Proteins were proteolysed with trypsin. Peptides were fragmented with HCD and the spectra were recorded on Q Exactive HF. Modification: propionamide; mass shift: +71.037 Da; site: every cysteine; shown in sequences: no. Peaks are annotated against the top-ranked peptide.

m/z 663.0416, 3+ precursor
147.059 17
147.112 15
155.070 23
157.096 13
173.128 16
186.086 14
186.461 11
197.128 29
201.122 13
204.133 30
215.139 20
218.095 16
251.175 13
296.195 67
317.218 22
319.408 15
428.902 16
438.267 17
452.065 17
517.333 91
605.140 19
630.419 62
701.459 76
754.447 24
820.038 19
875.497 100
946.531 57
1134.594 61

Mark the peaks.
147.112 is y1 +K, 204.133 is y2 +G, 317.218 is y3 +L, 517.333 is y5 +SI, 630.419 is y6 +I, 701.459 is y7 +A, 875.497 is y8 +C, 946.531 is y9 +A, 1134.594 is y11 +GM, 215.139 is b2 +IT, 754.447 is b8, 197.128 is b2-H2O, 296.195 is b3-H2O, 157.096 is internal VG, 173.128 is internal TV-CO, 186.086 is internal GQ, 201.122 is internal TV

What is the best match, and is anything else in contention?
ITVVGVGQVGMACAISILGK [confident]

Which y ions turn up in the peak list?
y1, y2, y3, y5, y6, y7, y8, y9 and y11.

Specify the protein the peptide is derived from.
L-lactate dehydrogenase B chain (LDHB, P07195), residues 24 to 43.